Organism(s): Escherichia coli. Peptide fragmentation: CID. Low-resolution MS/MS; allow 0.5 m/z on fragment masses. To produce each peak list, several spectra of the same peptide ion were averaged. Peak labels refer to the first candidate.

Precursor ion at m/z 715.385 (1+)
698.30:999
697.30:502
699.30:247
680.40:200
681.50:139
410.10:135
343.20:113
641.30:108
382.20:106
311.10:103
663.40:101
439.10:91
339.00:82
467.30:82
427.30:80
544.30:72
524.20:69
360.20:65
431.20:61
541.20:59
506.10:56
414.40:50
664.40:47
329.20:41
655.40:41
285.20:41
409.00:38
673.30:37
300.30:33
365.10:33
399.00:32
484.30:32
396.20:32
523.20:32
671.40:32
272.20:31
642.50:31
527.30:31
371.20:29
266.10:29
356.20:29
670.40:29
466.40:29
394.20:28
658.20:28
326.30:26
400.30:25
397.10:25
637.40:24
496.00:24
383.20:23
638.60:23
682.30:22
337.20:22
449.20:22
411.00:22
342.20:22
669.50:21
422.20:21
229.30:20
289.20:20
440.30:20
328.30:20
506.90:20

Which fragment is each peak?
427.30 b(5), 343.20 y(4)-NH3, 641.30 y(7)-NH3, 697.30 prec-H2O, 698.30 prec-NH3

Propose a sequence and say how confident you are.
GNLAAGGR
Probability: 0.99
Competing matches: nothing close

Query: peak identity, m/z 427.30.
For m/z 427.30, the assignment is b(5): the first 5 residues (GNLAA), charge 1+.